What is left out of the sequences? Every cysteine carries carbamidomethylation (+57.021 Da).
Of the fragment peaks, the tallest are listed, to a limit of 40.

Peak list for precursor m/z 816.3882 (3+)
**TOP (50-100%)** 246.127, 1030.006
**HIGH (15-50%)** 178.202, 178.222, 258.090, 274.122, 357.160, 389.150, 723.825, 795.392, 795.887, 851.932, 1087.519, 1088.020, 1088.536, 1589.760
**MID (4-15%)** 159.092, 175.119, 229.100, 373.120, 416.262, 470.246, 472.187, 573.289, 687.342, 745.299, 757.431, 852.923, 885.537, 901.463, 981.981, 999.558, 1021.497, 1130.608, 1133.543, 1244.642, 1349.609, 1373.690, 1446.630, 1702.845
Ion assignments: 175.119 = y(1); 246.127 = a(2); 258.090 = internal PC; 274.122 = b(2); 357.160 = internal PCV; 373.120 = internal DPC; 389.150 = b(3); 416.262 = y(3); 470.246 = internal PCVI; 472.187 = internal DPCV; 687.342 = y(11)^2; 745.299 = b(6); 757.431 = y(6); 795.392 = y(13)^2; 795.887 = y(13)^2+i; 851.932 = y(14)^2; 885.537 = y(7); 901.463 = y(15)^2; 999.558 = y(8); 1021.497 = y(17)-NH3^2; 1030.006 = y(17)^2; 1087.519 = y(18)^2; 1088.020 = y(18)^2+i; 1130.608 = y(9); 1244.642 = y(10); 1373.690 = y(11); 1589.760 = y(13); 1702.845 = y(14)
Possible peptides: {"CLDPCVISEENMNKNNIQLR": 0.99}
Mods: only the fixed ones
Theoretical neutral mass: 2446.1403 Da
Explained intensity: 76%
Bond coverage: 13 of 19
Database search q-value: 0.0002
Measured neutral mass: 2446.143 Da

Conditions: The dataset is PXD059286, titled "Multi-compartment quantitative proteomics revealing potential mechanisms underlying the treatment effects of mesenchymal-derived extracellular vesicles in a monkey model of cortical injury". Biological source: Macaca mulatta. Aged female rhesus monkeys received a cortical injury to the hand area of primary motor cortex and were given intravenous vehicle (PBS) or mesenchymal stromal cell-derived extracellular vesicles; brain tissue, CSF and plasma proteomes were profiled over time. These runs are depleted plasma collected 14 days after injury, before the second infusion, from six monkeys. Sample conditions: material: depleted plasma; health: cortical injury of primary motor cortex; time: 14 days after injury (before second infusion). Proteolytic enzyme: trypsin. For these measurements the instrument was Orbitrap Fusion Lumos and fragmentation was done by HCD.